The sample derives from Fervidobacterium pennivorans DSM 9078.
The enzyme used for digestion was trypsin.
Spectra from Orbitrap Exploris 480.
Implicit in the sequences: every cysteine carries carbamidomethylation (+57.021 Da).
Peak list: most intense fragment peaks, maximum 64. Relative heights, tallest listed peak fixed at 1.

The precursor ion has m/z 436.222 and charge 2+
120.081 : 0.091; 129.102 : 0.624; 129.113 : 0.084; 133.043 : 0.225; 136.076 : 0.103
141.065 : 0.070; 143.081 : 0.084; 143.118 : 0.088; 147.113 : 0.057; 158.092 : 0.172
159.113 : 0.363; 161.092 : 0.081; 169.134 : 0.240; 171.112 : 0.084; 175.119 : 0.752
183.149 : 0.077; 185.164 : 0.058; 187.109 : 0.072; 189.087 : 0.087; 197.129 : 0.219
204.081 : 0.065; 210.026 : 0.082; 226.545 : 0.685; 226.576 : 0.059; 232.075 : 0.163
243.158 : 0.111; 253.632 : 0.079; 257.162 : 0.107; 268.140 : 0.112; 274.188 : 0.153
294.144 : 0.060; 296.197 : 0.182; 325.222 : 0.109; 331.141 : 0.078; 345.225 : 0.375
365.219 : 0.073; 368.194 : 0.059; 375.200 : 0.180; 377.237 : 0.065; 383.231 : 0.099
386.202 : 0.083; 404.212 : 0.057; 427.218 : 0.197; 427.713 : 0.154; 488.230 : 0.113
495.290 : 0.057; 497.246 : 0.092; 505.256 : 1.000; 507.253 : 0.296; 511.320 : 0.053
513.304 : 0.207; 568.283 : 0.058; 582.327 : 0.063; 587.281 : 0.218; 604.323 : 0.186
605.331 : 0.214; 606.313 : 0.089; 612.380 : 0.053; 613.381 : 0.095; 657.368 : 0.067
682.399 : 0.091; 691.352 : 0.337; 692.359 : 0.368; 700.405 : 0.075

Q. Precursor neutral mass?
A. Mass (neutral) 870.429 Da, computed as (m/z − 1.00728) × 2.

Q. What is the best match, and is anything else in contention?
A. QRPDAER
Conf.: high

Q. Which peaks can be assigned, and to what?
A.
ion	m/z
y1	175.119
y3	375.200
y5	587.281
y5++	294.144
b4	497.246
b5	568.283
y1-NH3	158.092
b2-NH3	268.140
parent-H2O++	427.218
parent-NH3++	427.713
immonium R	129.113